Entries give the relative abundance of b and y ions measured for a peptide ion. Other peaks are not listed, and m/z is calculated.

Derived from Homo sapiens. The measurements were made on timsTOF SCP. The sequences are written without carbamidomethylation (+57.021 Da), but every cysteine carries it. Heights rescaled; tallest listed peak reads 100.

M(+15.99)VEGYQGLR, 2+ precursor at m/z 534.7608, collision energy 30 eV
247.11	89 b2
288.20	87 y2
345.22	68 y3
376.15	99 b3
433.18	50 b4
473.28	27 y4
596.24	100 b5
636.35	26 y5
693.37	77 y6
822.41	69 y7
921.48	52 y8

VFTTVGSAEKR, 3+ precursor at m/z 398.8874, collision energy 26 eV
303.21	47 y2
324.18	26 y6++
373.71	33 y7++
424.24	30 y8++
432.26	19 y3
449.24	22 b4
503.29	15 y4
590.33	32 y5
605.33	24 b6
647.35	100 y6
746.42	31 y7
847.46	35 y8
948.51	13 y9

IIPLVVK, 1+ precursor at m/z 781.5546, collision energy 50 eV
227.18	26 b2
246.18	18 y2
324.23	23 b3
345.25	25 y3
437.31	26 b4
458.33	23 y4
536.38	13 b5
555.39	100 y5
635.45	16 b6
668.47	17 y6

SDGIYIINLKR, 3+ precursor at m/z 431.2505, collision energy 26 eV
303.21	62 y2
322.22	91 y5++
373.17	100 b4
416.30	60 y3
460.29	68 y7++
530.34	85 y4
643.42	76 y5
756.51	33 y6
919.57	19 y7

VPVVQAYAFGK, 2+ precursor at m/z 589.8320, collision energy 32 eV
204.13	42 y2
296.20	43 b3
351.20	57 y3
395.27	17 b4
422.24	100 y4
585.30	38 y5
594.36	30 b6
656.34	44 y6
757.42	20 b7
784.40	32 y7
828.46	18 b8
883.47	28 y8
982.54	10 y9
1079.59	17 y10

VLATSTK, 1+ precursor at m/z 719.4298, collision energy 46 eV
284.20	80 b3
335.19	100 y3
385.24	59 b4
436.24	38 y4
472.28	50 b5
507.28	72 y5
573.32	18 b6
620.36	41 y6